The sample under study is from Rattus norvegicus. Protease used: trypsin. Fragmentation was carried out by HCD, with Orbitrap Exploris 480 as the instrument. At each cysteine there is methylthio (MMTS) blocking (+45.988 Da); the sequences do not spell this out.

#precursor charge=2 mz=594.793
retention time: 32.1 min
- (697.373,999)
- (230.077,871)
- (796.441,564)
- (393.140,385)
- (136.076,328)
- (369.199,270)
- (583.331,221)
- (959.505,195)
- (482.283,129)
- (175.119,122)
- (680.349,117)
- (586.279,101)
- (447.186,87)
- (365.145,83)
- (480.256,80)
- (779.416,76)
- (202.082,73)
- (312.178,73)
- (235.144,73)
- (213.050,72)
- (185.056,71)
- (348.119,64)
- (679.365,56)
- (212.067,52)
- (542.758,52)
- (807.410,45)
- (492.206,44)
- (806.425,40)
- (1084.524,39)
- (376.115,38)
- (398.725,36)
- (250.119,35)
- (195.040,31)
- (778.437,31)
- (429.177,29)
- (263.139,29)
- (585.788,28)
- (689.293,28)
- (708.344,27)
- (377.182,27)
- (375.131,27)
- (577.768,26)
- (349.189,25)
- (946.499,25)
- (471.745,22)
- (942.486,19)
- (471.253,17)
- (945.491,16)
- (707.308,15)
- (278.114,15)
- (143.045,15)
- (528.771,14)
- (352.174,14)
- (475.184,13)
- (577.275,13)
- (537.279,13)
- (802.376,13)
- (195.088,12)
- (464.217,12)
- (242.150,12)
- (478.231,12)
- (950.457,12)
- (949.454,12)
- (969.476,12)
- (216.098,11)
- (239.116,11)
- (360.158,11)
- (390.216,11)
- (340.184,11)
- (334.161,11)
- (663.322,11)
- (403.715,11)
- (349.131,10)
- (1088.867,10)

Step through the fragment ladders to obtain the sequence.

For precursor m/z 594.793 and charge 2+: neutral mass 1187.571 Da.

Start at 19.018 (water plus a proton) and follow the y series from the C-terminus:
y1 175.119: +156.101 = R
y2 312.178: +137.059 = H
y3 369.199: +57.021 = G
y4 482.283: +113.084 = L/I
y5 583.331: +101.048 = T
y6 697.373: +114.042 = N
y7 796.441: +99.068 = V
y8 959.505: +163.064 = Y
From the final y ion to the whole peptide (MH+): 229.07 = a gap (could be D + N, in either order)

b-ion ladder, read starting at the N-terminus, from a single proton (1.007):
b2 230.077: +229.070 = a gap (could be D + N, in either order)
b3 393.140: +163.063 = Y
b4 492.206: +99.066 = V

Together the steps give <229.070>YVNTLGHR, with each open stretch written as its mass. I and L are not distinguished.

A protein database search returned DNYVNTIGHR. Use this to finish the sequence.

229.070 = DN (calculated 229.070)
Peptide mass: 1187.568 Da (calculated).

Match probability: 99%
Labelled peaks: 136.076 [imm Y], 175.119 [y1], 195.088 [internal-GH], 202.082 [a2], 212.067 [b2-H2O], 213.050 [b2-NH3], 216.098 [internal-NT], 230.077 [b2], 235.144 [internal-YV-CO], 250.119 [internal-NY-CO], 263.139 [internal-YV], 278.114 [internal-NY], 312.178 [y2], 340.184 [y6-H2O^2], 349.189 [y6^2], 352.174 [y3-NH3], 365.145 [a3], 369.199 [y3], 375.131 [b3-H2O], 376.115 [b3-NH3], 377.182 [internal-NYV], 390.216 [y7-NH3^2], 393.140 [b3], 398.725 [y7^2], 464.217 [a4], 471.253 [y8-H2O^2], 471.745 [y8-NH3^2], 475.184 [b4-NH3], 478.231 [internal-YVNT], 480.256 [y8^2], 482.283 [y4], 492.206 [b4], 537.279 [y9^2], 583.331 [y5], 585.788 [precursor-H2O^2], 586.279 [precursor-NH3^2], 679.365 [y6-H2O], 680.349 [y6-NH3], 689.293 [b6-H2O], 697.373 [y6], 778.437 [y7-H2O], 779.416 [y7-NH3], 796.441 [y7], 802.376 [b7-H2O], 942.486 [y8-NH3], 959.505 [y8]